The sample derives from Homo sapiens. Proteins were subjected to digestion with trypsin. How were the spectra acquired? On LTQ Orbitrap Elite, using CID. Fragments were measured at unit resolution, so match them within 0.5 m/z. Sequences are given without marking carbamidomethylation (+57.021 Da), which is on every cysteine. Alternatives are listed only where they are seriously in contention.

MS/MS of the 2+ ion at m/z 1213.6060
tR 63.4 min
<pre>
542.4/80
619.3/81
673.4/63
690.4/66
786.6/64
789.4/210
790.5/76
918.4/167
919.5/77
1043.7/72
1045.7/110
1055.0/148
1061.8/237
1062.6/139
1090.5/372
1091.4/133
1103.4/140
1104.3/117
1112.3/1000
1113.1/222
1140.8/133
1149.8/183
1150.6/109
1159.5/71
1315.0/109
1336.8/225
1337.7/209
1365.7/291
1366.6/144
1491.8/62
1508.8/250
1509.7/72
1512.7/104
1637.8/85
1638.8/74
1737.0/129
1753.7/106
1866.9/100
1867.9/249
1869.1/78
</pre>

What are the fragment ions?
786.6: y7
1061.8: y9 +FQ
1336.8: y11 +CD
1508.8: y13 +GD
1637.8: y14 +E
1737.0: y15 +V
619.3: b5
690.4: b6 +A
789.4: b7 +V
918.4: b8 +E
1090.5: b10 +GD
1365.7: b12 +CD
1512.7: b13 +F
1753.7: b15 +QL
1866.9: b16 +L
1112.3: b19++ +KLD
1140.8: b20++ +G
542.4: y5-H2O
1043.7: y9-H2O
1159.5: y10-NH3
1491.8: y13-NH3
790.5: b7 isotope
919.5: b8 isotope
1062.6: y9 isotope
1091.4: b10 isotope
1337.7: y11 isotope
1366.6: b12 isotope
1509.7: y13 isotope
1638.8: y14 isotope

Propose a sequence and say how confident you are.
(-17.03)-QLKEHAVEGDCDFQLLKLDGK [0.99]

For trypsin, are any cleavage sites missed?
No cut occurred after K3 and K17, so the count is 2.

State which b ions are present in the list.
b5, b6, b7, b8, b10, b12, b13, b15, b16, b19 and b20.